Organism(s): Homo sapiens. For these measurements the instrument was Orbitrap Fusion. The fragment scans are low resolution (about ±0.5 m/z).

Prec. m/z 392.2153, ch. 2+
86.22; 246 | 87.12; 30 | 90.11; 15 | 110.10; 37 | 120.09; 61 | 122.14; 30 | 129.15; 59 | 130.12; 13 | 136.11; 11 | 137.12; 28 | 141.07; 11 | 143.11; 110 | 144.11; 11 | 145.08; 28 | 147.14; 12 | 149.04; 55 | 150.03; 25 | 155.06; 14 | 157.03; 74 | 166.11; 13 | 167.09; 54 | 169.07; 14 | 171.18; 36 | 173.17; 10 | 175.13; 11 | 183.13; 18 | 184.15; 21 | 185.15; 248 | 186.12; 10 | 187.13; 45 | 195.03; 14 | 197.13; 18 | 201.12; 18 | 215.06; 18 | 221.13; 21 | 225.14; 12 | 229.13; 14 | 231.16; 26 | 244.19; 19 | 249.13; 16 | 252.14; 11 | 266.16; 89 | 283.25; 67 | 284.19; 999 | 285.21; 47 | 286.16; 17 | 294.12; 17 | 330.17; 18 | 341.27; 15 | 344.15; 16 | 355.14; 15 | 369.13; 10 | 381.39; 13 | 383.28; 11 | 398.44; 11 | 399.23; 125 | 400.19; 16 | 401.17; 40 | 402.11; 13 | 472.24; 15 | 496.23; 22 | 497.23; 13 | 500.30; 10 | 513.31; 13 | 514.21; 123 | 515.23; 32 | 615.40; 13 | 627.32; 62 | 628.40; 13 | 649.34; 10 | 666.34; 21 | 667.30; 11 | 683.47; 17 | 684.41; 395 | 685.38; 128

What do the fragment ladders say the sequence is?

The precursor at m/z 392.2153 with charge 2+ has a neutral mass of 782.416 Da.

y series read C-terminus first; origin at water plus a proton (19.018):
y 185.15: +166.13 = residues not identified by this step
y 284.19: +99.04 = V
y 399.23: +115.04 = D
y 514.21: +114.98 = D
y 627.32: +113.11 = L/I
y 684.41: +57.09 = G
Subtract the last y ion from the whole peptide (MH+): 99.01 = V

Putting the steps together: VGLDDV<166.13>. This is not a full sequence. I and L are not distinguished.

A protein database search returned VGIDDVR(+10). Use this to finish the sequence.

166.13 Da is R(+10), whose residues add up to 166.109.
Calculated mass 782.416 Da; observed 782.416 Da.

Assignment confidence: secure
Fragment assignments:
y1 185.15
y2 284.19
y3 399.23
y4 514.21
y5 627.32
y6 684.41
b2 157.03
y1-H2O 167.09
y2-H2O 266.16
y4-H2O 496.23
y6-H2O 666.34
a2 129.15
Imm-L/I 86.22
y3 isotope 400.19
y4 isotope 515.23
y5 isotope 628.40
y6 isotope 685.38